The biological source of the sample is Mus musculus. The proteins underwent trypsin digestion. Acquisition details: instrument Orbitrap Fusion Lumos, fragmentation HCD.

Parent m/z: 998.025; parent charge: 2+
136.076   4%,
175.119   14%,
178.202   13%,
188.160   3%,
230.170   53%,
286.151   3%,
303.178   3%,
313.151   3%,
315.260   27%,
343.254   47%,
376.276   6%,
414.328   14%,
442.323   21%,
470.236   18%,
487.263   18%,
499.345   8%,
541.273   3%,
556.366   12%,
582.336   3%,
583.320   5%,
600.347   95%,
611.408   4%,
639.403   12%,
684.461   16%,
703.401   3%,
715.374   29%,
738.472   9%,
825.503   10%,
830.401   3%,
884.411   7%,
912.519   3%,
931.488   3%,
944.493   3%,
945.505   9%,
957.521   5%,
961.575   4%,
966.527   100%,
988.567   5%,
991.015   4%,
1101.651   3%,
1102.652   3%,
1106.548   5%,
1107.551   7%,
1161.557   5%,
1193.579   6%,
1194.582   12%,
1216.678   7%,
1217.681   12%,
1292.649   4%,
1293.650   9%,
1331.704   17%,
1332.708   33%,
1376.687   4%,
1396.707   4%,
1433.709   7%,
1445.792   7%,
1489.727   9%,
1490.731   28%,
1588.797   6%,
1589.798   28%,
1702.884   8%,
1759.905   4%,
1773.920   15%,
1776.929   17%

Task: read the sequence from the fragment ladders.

A precursor at m/z 998.025 with charge 2+ means a neutral mass of 1994.035 Da.

y ladder as read from the C-terminus, with water plus a proton (19.018) as the base:
y1 175.119: +156.101 = R
y2 303.178: +128.059 = Q
y4 487.263: +184.085 = tentatively P + S, order unknown
y5 600.347: +113.084 = L/I
y6 715.374: +115.027 = D
y7 830.401: +115.027 = a mass that would fit D
y9 1106.548: +276.147 = tentatively L/I + Y, order unknown
y10 1193.579: +87.031 = S
y11 1292.649: +99.070 = V
Delta mass, final y ion to intact peptide (MH+): 702.39 = a gap (residues unknown)

The b ions, taken from the N-terminus, build up from a proton (1.007):
b1 343.254: +342.247 = L/I with the terminal +229.16
b2 442.323: +99.069 = V
b3 499.345: +57.022 = G
b4 556.366: +57.021 = G
b5 703.401: +147.035 = M(+15.99)

Partial sequence: [TMT6plex]-LVGGM[Oxidation]VS(276.147 Da)(115.027 Da)DL(184.085 Da)QR. I and L are not distinguished.

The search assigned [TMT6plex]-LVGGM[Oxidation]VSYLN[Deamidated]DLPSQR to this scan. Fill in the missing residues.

YL accounts for the 276.147 gap (calc. 276.147).
N[Deamidated] accounts for the 115.027 gap (calc. 115.027).
PS accounts for the 184.085 gap (calc. 184.085).
Its calculated mass is 1994.035 Da, and the precursor gives 1994.035.

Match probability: 99%
Marked peaks:
| m/z | ion |
|---|---|
| 136.076 | imm. Y |
| 175.119 | y1 |
| 230.170 | whole tag |
| 286.151 | y2-NH3 |
| 303.178 | y2 |
| 313.151 | internal PSQ |
| 315.260 | a1 |
| 343.254 | b1 |
| 414.328 | a2 |
| 442.323 | b2 |
| 470.236 | y4-NH3 |
| 487.263 | y4 |
| 499.345 | b3 |
| 556.366 | b4 |
| 582.336 | y5-H2O |
| 583.320 | y5-NH3 |
| 600.347 | y5 |
| 639.403 | b5-CH4SO |
| 703.401 | b5 |
| 715.374 | y6 |
| 738.472 | b6-CH4SO |
| 825.503 | b7-CH4SO |
| 830.401 | y7 |
| 988.567 | b8-CH4SO |
| 1101.651 | b9-CH4SO |
| 1102.652 | b9-CH4SO iso1 |
| 1106.548 | y9 |
| 1107.551 | y9 iso1 |
| 1193.579 | y10 |
| 1216.678 | b10-CH4SO |
| 1292.649 | y11 |
| 1331.704 | b11-CH4SO |
| 1489.727 | y14-CH4SO |
| 1588.797 | y15-CH4SO |